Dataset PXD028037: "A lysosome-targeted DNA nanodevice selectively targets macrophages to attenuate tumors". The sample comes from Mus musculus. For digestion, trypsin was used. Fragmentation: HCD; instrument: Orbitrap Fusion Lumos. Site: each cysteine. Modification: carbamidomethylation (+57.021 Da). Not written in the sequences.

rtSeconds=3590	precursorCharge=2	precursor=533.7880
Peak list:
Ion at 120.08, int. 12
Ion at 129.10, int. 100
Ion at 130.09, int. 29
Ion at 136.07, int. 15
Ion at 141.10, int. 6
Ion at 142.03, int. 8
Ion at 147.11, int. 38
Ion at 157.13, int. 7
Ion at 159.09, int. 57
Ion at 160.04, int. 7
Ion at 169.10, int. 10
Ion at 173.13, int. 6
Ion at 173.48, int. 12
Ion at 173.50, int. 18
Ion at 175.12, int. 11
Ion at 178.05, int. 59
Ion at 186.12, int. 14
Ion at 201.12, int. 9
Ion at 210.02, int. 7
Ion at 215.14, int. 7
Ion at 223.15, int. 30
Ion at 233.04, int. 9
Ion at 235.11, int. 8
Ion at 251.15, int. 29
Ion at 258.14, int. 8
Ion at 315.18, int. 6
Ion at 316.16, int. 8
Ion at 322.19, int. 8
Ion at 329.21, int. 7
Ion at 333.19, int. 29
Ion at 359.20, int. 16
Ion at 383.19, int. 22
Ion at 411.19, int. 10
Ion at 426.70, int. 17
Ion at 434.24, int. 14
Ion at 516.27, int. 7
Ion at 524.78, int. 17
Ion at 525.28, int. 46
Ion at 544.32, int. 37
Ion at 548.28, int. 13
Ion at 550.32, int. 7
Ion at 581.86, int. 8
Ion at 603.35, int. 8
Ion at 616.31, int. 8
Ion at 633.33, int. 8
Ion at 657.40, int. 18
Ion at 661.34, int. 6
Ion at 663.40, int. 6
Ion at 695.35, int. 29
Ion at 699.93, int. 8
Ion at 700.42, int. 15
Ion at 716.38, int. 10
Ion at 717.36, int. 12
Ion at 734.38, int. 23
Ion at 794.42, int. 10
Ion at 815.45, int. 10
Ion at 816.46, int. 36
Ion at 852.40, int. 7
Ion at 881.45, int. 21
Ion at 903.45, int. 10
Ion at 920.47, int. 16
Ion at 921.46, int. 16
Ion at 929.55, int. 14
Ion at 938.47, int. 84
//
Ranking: {"KGSVFNTWK": "99%"}
Elemental formula: C50H75N13O13; Theoretical neutral mass: 1065.5607 Da; Explained intensity: 53%; Backbone bonds with an ion: 8 of 8; Organism: Mus musculus
Fragment assignments: 120.08 is imm F, 129.10 is y1-H2O, 130.09 is y1-NH3, 147.11 is y1, 159.09 is imm W, 169.10 is b2-NH3, 186.12 is b2, 315.18 is y2-H2O, 316.16 is y2-NH3, 333.19 is y2, 434.24 is y3, 524.78 is precursor-H2O++, 525.28 is precursor-NH3++, 548.28 is y4, 616.31 is b6-NH3, 633.33 is b6, 695.35 is y5, 716.38 is b7-H2O, 717.36 is b7-NH3, 734.38 is b7, 794.42 is y6, 881.45 is y7, 920.47 is b8, 938.47 is y8